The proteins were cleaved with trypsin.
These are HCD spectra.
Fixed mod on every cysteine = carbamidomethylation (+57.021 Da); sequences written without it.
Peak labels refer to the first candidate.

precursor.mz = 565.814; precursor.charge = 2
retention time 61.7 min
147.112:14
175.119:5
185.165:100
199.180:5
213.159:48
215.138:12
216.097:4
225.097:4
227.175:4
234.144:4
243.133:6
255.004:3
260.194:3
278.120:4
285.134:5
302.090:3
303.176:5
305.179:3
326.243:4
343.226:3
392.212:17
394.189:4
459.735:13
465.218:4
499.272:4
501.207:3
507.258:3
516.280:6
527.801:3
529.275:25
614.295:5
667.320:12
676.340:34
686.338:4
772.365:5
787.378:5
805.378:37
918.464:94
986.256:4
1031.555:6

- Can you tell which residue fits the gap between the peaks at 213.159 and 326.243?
  The residue matching the gap of 113.084 is leucine or isoleucine (L/I), residue mass 113.084.

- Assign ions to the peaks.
    185.17 a2
  918.46 y8
  213.16 b2
  805.38 y7
  676.34 y6
  529.28 y5
  392.21 y4
  147.11 y1
  459.74 y8^2
  215.14 int LE-CO
  1031.56 y9
  516.28 y9^2
  243.13 int LE
  285.13 int FH
  199.18 int IL-CO
  787.38 y7-H2O
  234.14 y2
  227.18 int IL
  326.24 b3
  394.19 y7-H2O^2
  225.10 int HS
  305.18 y3
  501.21 int EFHS

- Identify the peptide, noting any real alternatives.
  VILEFHSASK
P(correct): 99%
Could also be: -

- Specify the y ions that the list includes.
  y1, y2, y3, y4, y5, y6, y7, y8 and y9.